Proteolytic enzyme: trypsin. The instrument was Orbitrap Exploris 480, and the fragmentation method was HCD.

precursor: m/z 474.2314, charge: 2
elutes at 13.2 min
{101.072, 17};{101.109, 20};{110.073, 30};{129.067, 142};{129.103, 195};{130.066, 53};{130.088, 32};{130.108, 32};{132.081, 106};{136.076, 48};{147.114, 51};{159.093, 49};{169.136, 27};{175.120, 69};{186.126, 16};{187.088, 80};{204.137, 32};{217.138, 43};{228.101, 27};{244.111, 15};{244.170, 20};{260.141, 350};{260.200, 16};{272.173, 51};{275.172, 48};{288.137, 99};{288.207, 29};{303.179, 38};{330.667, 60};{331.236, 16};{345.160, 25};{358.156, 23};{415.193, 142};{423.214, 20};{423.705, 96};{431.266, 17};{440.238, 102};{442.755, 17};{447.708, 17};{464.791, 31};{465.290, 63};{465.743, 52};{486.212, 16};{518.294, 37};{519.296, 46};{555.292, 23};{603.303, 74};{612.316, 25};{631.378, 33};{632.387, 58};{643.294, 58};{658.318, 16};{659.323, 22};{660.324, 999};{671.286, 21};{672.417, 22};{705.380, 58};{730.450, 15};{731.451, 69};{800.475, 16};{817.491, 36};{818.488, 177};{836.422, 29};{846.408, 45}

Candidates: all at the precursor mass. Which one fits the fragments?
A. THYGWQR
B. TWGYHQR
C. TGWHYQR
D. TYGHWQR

Option B. A count of matched b and y ions gives 4 for A, 10 for B, 6 for C and 4 for D.

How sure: 99%
Explained peaks: 175.12 -> y1, 303.18 -> y2, 440.24 -> y3, 603.30 -> y4, 660.32 -> y5, 330.67 -> y5++, 846.41 -> y6, 423.71 -> y6++, 288.14 -> b2, 345.16 -> b3, 423.21 -> y3-NH3, 643.29 -> y5-NH3, 415.19 -> y6-NH3++, 260.14 -> a2, 244.11 -> int(WG), 358.16 -> int(GYH), 486.21 -> int(GYHQ), 101.07 -> Imm-Q, 110.07 -> Imm-H, 136.08 -> Imm-Y, 159.09 -> Imm-W
Further peaks fit a co-eluting peptide: KSVLSGVAGK, charge 2, m/z 473.29; its peaks: 147.11 -> y1, 204.14 -> y2, 275.17 -> y3, 431.27 -> y5, 518.29 -> y6, 631.38 -> y7, 730.45 -> y8